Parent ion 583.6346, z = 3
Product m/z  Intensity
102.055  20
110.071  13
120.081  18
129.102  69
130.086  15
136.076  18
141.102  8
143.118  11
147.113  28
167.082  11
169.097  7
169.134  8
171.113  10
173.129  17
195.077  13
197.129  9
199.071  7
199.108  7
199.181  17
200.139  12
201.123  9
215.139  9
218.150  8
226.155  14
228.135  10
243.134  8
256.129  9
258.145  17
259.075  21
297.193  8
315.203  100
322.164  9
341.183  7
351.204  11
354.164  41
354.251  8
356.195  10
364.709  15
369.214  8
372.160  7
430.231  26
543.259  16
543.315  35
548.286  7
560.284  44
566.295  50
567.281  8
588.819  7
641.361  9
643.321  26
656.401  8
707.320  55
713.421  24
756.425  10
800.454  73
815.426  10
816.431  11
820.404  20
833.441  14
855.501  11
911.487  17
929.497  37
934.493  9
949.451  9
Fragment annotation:
147.113 → y1
218.150 → y2
315.203 → y3
430.231 → y4
543.315 → y5
656.401 → y6
713.421 → y7
171.113 → b1
129.102 → y1-H2O
130.086 → y1-NH3
200.139 → y2-H2O
201.123 → y2-NH3
297.193 → y3-H2O
143.118 → a1
102.055 → imm. E
Best candidate: [Acetyl]-KS[Phospho]IDEIINGIIN[Deamidated]PAK as its M+1 isotope, 0.45 or [Acetyl]-KS[Phospho]IDEIIN[Deamidated]GIIN[Deamidated]PAK, 0.45

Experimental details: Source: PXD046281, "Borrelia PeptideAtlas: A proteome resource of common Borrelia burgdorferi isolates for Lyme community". In terms of species, the sample is from Borreliella burgdorferi. Sample conditions: run type: fraction series; strain: B31-5A4; extract: total proteome, high pH reversed-phase fractionation; fraction: fraction 7.